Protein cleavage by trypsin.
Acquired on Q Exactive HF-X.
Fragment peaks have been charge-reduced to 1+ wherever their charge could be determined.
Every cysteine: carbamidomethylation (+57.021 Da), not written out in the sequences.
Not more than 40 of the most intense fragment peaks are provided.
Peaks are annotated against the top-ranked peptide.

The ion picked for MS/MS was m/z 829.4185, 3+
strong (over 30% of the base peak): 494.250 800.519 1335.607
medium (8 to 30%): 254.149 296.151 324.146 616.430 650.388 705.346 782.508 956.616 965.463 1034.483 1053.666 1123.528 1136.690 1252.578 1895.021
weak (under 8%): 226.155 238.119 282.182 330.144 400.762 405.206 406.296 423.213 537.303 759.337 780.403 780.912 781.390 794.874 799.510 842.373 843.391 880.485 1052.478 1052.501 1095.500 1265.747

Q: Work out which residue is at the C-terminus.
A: K, that is, lysine.

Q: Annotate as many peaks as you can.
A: y4 at 406.30, y6 at 616.43, y8 at 800.52, y8++ at 400.76, y10 at 956.62, y11 at 1053.67, b2 at 324.15, b3 at 423.21, b4 at 494.25, b5++ at 296.15, b7 at 705.35, b9 at 965.46, b10 at 1052.50, b11 at 1123.53, b12 at 1252.58, y8-H2O at 782.51, y12-H3PO4 at 1136.69, y13-H3PO4 at 1265.75, y20-H3PO4 at 1895.02, b3-H2O at 405.21, b10-H2O at 1034.48, b13-H3PO4 at 1335.61, b16-H3PO4++ at 794.87, int. PGV at 254.15, int. PIA at 282.18, int. PSPIAA at 537.30

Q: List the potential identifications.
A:
1. HWVAPGGPYSAET[+79.9663]PGVPSPIAALK[+4.0251]: very high

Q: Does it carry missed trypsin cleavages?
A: No missed cleavages.